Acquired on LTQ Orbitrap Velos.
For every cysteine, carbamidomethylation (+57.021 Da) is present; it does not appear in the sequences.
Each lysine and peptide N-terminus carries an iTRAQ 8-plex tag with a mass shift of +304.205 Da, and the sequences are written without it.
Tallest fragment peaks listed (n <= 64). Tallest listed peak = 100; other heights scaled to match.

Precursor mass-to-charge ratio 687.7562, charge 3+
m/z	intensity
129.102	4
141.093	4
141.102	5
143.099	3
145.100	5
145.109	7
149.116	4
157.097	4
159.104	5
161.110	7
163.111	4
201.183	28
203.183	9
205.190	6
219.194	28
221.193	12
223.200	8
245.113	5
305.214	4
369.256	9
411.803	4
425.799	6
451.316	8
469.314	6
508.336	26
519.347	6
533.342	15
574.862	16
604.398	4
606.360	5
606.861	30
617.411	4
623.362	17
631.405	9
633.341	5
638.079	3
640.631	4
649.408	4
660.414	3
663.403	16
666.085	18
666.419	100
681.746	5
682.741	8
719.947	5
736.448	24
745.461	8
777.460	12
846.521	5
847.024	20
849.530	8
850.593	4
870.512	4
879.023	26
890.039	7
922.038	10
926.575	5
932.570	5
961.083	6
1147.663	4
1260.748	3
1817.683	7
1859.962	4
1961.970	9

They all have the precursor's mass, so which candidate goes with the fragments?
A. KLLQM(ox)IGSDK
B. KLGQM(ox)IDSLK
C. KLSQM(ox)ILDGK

Choice C (KLSQM(ox)ILDGK).

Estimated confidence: 99%
Assigned peaks: 305.214 whole tag; 369.256 b1^2; 425.799 b2^2; 451.316 y1; 469.314 b3^2; 508.336 y2; 533.342 b4^2; 606.861 b5^2; 623.362 y3; 663.403 b6^2; 666.419 prec-CH4SO^3; 681.746 prec-H2O^3; 719.947 b7^2; 736.448 y4; 777.460 b8^2; 849.530 y5; 850.593 b2; 932.570 y6-CH4SO; 1147.663 y8-CH4SO; 1260.748 y9-CH4SO